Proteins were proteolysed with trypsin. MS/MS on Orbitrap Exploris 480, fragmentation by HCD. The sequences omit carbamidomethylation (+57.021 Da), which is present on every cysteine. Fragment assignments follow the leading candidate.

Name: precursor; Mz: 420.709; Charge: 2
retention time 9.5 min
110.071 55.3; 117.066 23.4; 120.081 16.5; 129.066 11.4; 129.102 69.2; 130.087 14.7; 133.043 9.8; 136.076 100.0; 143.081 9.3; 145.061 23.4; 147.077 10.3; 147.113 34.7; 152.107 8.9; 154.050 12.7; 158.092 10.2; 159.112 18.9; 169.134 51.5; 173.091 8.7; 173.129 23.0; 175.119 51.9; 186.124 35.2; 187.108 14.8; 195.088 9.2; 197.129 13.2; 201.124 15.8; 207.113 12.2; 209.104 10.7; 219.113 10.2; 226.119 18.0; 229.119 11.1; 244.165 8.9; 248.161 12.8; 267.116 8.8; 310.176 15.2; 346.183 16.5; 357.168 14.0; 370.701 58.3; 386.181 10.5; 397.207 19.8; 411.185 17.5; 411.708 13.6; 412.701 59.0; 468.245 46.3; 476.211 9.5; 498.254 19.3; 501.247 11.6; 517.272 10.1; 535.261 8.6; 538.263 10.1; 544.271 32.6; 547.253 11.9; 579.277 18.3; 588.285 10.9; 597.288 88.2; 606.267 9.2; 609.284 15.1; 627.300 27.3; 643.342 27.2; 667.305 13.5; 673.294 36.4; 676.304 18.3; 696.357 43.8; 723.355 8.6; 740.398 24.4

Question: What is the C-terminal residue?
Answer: K, lysine.

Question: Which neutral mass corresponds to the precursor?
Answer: Taking the proton mass 1.00728 off the m/z and then multiplying by 2 gives 839.403 Da.

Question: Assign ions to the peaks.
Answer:
ion	m/z
y1	147.113
y2	310.176
y3	397.207
y4	468.245
y5	597.288
y6	696.357
b2	145.061
y1-18	129.102
y1-17	130.087
y5-18	579.277
b3-18	226.119
a2	117.066
imm(Y)	136.076

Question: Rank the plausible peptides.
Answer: GSVEASYK (confident, 99%)

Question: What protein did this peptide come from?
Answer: Isoform M1 of Pyruvate kinase PKM (Pkm, P52480-2), residues 415 to 422.